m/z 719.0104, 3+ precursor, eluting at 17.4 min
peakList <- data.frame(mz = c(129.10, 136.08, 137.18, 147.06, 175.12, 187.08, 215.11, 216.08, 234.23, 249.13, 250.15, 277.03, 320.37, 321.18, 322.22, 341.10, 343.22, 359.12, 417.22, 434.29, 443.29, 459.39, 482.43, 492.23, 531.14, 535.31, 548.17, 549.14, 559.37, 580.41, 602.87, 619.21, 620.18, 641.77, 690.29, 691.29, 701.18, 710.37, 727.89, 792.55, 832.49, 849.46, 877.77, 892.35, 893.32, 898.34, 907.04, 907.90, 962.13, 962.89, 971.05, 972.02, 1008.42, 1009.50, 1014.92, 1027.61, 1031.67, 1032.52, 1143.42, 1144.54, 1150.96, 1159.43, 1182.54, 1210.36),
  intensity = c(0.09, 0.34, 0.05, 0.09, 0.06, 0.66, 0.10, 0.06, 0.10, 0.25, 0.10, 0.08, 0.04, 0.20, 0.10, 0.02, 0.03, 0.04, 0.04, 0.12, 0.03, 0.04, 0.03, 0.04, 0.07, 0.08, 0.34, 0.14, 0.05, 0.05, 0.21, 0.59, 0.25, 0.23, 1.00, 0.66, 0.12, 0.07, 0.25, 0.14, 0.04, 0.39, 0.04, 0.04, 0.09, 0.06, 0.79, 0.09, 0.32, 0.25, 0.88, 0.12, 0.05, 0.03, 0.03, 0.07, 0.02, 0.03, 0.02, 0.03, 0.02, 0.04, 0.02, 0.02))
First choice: TLQDNESYSAQRFPNTQR
Reliability: very strong, 99%
Could also be: -
Precursor mass error: +0.2 ppm; Matched intensity: 48%; Bond coverage: 10 of 17; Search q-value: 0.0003; Precursor neutral mass: 2154.009 Da
Labelled peaks:
971.05 y16^2
907.04 y15^2
187.08 a2
619.21 b11^2
849.46 y14^2
136.08 imm(Y)
962.13 y16-H2O^2
727.89 y12^2
602.87 y10^2
792.55 y13^2
701.18 b6
215.11 b2
1027.61 y17^2
175.12 y1
559.37 y9^2
343.22 b3

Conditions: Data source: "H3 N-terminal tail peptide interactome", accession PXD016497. Sampled organism(s): Xenopus laevis. Conditions of this sample: material: egg extract; extract: biotinylated H3.3 N-terminal tail peptide pull-down, streptavidin beads. Digested with trypsin. MS instrument: Orbitrap Fusion | fragmentation: HCD. Expect fragment mass errors of up to 0.5 m/z.